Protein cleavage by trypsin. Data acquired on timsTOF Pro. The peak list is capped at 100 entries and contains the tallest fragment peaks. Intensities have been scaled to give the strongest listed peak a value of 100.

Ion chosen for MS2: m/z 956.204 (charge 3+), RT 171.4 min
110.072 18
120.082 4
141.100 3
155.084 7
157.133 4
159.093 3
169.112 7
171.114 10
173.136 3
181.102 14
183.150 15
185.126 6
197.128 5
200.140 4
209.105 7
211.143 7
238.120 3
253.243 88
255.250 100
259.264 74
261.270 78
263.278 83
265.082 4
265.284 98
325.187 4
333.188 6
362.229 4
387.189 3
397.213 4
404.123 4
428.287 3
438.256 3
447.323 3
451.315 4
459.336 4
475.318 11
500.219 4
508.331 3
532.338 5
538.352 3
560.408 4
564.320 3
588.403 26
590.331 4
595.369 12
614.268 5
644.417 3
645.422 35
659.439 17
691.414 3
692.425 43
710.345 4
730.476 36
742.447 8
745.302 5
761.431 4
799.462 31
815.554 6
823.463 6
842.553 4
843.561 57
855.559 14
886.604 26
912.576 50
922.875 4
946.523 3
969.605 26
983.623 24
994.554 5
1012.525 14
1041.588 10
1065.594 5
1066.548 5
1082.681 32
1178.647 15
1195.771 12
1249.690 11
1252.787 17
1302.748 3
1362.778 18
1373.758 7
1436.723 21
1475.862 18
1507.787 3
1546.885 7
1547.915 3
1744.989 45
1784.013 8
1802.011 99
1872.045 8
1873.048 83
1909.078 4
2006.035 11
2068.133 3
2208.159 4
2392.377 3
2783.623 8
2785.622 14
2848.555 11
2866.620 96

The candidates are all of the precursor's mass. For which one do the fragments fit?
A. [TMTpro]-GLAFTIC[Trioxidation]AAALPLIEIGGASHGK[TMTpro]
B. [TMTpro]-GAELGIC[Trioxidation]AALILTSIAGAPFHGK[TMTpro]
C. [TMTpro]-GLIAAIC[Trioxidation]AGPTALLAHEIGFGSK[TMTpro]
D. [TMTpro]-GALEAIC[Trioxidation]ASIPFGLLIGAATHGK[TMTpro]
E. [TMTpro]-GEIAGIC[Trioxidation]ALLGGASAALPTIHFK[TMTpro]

Best fit: C

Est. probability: 90%
Labelled peaks: 110.072 is H immonium; 120.082 is F immonium; 447.323 is a2; 451.315 is y1; 475.318 is b2; 538.352 is y2; 560.408 is a3; 588.403 is b3; 595.369 is y3; 659.439 is b4; 730.476 is b5; 742.447 is y4; 799.462 is y5; 843.561 is b6; 994.554 is b7; 1012.525 is y17^2; 1041.588 is y7; 1065.594 is b8; 1178.647 is y8; 1249.690 is y9; 1362.778 is y10; 1475.862 is y11; 1546.885 is y12; 1744.989 is y14; 1784.013 is y15-18; 1802.011 is y15; 1873.048 is y16; 2006.035 is y17-18; 2068.133 is b18; 2208.159 is y19